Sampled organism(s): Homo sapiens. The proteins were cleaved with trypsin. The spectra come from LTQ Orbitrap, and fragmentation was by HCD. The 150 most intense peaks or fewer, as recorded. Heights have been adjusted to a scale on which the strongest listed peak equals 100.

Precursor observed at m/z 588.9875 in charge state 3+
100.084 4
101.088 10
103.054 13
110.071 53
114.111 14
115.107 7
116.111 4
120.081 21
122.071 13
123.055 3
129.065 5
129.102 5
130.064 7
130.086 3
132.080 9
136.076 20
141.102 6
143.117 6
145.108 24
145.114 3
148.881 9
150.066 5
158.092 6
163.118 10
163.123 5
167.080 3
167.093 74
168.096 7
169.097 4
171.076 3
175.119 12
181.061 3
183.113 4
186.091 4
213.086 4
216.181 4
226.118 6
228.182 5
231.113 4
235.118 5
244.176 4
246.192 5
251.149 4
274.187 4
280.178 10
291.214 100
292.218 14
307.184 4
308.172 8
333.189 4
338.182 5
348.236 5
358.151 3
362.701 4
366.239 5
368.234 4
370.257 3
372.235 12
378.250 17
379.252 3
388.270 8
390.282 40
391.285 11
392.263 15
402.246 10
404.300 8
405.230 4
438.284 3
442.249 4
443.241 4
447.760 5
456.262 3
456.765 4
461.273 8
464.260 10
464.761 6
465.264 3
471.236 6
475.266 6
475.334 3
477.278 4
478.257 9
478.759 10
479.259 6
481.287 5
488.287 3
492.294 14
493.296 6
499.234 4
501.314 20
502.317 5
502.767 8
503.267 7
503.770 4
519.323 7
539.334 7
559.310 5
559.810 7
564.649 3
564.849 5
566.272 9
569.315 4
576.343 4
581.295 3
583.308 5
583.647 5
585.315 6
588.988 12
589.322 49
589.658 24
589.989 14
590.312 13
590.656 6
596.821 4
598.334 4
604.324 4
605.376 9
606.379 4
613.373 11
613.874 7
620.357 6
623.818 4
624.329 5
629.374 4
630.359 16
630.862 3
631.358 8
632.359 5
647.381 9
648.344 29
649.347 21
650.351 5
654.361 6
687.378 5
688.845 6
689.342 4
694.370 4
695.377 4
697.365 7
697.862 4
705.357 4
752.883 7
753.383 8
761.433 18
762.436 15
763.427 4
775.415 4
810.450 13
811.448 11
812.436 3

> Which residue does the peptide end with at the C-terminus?
Lysine [K].

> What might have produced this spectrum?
{"[iTRAQ4plex]-VQFELH[Carbamidomethyl]YQEVK[iTRAQ4plex]": "probable"}

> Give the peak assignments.
imm(H) 110.071, reporter ion 114.111, reporter ion 115.107, reporter ion 116.111, imm(F) 120.081, imm(Y) 136.076, cleaved tag 145.108, a1 216.181, b1 244.176, y1-NH3 274.187, internal-LH[Carbamidomethyl]-CO 280.178, y1 291.214, y1 iso1 292.218, internal-LH[Carbamidomethyl] 308.172, internal-H[Carbamidomethyl]Y 358.151, b2 372.235, y2 390.282, y2 iso1 391.285, internal-LH[Carbamidomethyl]Y 471.236, b6++ 478.257, b6++ iso1 478.759, b6++ iso2 479.259, y3-H2O 501.314, y3-H2O iso1 502.317, y6++ 502.767, y6++ iso1 503.267, y6++ iso2 503.770, y3 519.323, y7++ 559.310, parent-NH3+++ 583.308, parent-NH3+++ iso1 583.647, parent+++ 588.988, b8++ 623.818, y4-H2O 629.374, y4-NH3 630.359, y4-NH3 iso1 631.358, y4-NH3 iso2 632.359, y4 647.381, b4 648.344, b4 iso1 649.347, b4 iso2 650.351, y9-NH3++ 688.845, y9-NH3++ iso1 689.342, y9++ 697.365, y9++ iso1 697.862, y10-NH3++ 752.883, y10-NH3++ iso1 753.383, b5 761.433, b5 iso1 762.436, y5 810.450, y5 iso1 811.448

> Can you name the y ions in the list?
y1, y2, y3, y4, y5, y6, y7 and y9.

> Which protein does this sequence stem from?
Inter-alpha-trypsin inhibitor heavy chain H2 (ITIH2, P19823), residues 177 to 187.

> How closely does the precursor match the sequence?
Calc. m/z 588.9889, error -2.5 ppm.

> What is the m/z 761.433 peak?
Peak at m/z 761.433, assigned b5: the first 5 residues (VQFEL), charge 1+.